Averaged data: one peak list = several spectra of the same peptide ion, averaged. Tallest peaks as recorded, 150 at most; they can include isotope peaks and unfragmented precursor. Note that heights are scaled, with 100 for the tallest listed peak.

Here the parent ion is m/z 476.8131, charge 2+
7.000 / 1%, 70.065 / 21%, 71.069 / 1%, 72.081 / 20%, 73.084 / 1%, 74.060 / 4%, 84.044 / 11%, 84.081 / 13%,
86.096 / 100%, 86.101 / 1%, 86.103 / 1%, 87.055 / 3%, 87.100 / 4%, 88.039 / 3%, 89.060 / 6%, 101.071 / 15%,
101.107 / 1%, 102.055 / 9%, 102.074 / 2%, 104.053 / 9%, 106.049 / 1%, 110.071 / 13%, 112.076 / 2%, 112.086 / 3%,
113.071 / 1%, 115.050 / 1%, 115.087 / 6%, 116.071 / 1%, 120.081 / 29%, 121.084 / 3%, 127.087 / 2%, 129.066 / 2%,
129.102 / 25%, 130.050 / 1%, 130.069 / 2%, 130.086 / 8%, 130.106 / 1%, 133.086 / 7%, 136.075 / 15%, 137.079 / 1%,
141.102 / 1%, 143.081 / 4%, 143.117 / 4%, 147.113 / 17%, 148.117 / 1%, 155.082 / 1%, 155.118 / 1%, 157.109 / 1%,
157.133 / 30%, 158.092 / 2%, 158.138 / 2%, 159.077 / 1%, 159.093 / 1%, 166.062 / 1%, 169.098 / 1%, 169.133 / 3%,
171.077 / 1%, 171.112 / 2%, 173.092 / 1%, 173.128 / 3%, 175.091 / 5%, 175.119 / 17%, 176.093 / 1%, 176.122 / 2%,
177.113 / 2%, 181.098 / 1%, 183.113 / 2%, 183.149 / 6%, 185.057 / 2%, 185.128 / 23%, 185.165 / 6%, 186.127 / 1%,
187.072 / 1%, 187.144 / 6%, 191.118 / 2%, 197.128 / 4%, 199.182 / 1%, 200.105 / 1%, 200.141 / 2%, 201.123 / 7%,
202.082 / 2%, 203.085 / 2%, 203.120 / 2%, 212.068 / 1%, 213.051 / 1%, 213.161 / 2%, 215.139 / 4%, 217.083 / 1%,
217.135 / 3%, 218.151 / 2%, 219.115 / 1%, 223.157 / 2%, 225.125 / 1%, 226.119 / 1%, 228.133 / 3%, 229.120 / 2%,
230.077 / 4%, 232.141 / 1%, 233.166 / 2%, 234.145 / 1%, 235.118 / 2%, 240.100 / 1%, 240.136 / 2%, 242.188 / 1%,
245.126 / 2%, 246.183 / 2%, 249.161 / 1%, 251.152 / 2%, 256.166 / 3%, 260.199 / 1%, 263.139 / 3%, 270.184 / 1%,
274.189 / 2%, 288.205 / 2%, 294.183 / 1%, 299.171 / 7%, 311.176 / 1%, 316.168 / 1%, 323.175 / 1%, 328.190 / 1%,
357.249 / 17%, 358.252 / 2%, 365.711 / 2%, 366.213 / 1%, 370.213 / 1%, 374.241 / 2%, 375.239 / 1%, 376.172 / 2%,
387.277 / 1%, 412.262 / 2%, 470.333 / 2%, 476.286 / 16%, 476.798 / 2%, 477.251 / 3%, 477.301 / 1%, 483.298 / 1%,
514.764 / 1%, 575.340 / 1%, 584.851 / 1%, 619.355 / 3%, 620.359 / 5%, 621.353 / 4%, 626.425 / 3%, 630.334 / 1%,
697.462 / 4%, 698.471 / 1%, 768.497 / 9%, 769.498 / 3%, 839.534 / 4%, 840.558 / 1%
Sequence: LAAAK[Formyl]LPIK, 0.99
Modified residues: formylation on K5 | Molecular formula: C45H81N11O11 | Monoisotopic mass: 951.6117 Da | Share of listed intensity explained: 44% | Backbone bonds with an ion: 8 of 8 | Protein: Large ribosomal subunit protein uL16 (rplP, P0ADY7) | Protein's organism: Escherichia coli
Fragment assignments:
86.096  L/I immonium
157.133  a2
129.102  y1-H2O
185.128  b2
70.065  P immonium
147.113  y1
357.249  y3
84.081  K-NH3 immonium
768.497  y7
130.086  y1-NH3
299.171  int AAK[Formyl]
839.534  y8
697.462  y6
256.166  b3
626.425  y5
769.498  y7 13C
358.252  y3 13C
470.333  y4
158.138  a2 13C
412.262  int AAK[Formyl]L
260.199  y2
698.471  y6 13C
370.213  int AAAK[Formyl]
242.188  y2-H2O
148.117  y1 13C
71.069  P immonium 13C
101.107  K immonium

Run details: The sample was obtained from Escherichia coli. These are HCD spectra.